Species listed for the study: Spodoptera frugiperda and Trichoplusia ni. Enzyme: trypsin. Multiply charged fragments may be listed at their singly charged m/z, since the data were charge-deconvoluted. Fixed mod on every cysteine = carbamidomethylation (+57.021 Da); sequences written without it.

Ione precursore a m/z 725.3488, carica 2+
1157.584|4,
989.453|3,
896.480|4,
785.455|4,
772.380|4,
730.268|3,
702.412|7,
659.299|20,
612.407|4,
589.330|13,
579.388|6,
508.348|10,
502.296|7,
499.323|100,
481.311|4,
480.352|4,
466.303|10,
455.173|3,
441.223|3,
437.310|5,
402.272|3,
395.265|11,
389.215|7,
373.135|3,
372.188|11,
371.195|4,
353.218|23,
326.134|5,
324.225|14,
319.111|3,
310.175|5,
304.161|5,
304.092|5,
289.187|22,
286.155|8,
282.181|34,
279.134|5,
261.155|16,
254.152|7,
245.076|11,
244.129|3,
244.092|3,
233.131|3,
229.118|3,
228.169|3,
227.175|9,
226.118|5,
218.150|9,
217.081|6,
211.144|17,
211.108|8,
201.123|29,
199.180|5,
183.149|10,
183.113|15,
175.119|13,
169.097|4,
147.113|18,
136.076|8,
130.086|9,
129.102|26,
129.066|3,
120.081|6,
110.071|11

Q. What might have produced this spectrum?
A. EVDEQM(ox)LSIQNK, probability 0.99

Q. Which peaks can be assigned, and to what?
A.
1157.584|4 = y_10-CH4SO,
989.453|3 = n/a,
896.480|4 = n/a,
785.455|4 = y_7-CH4SO,
772.380|4 = n/a,
730.268|3 = b_6-H2O,
702.412|7 = y_6,
659.299|20 = n/a,
612.407|4 = n/a,
589.330|13 = y_5,
579.388|6 = n/a,
508.348|10 = n/a,
502.296|7 = y_4,
499.323|100 = n/a,
481.311|4 = n/a,
480.352|4 = n/a,
466.303|10 = n/a,
455.173|3 = b_4-H2O,
441.223|3 = n/a,
437.310|5 = n/a,
402.272|3 = n/a,
395.265|11 = n/a,
389.215|7 = y_3,
373.135|3 = int(DEQ),
372.188|11 = y_3-NH3,
371.195|4 = n/a,
353.218|23 = n/a,
326.134|5 = b_3-H2O,
324.225|14 = n/a,
319.111|3 = n/a,
310.175|5 = n/a,
304.161|5 = n/a,
304.092|5 = n/a,
289.187|22 = n/a,
286.155|8 = n/a,
282.181|34 = n/a,
279.134|5 = n/a,
261.155|16 = y_2,
254.152|7 = n/a,
245.076|11 = n/a,
244.129|3 = y_2-NH3,
244.092|3 = n/a,
233.131|3 = n/a,
229.118|3 = b_2,
228.169|3 = n/a,
227.175|9 = n/a,
226.118|5 = n/a,
218.150|9 = n/a,
217.081|6 = n/a,
211.144|17 = n/a,
211.108|8 = b_2-H2O,
201.123|29 = a_2,
199.180|5 = n/a,
183.149|10 = n/a,
183.113|15 = n/a,
175.119|13 = n/a,
169.097|4 = n/a,
147.113|18 = y_1,
136.076|8 = n/a,
130.086|9 = y_1-NH3,
129.102|26 = y_1-H2O,
129.066|3 = n/a,
120.081|6 = n/a,
110.071|11 = n/a

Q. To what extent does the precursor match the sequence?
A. From the calculated m/z, 725.3481, an error of +0.9 ppm follows.

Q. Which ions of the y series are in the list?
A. y1, y2, y3, y4, y5 and y6.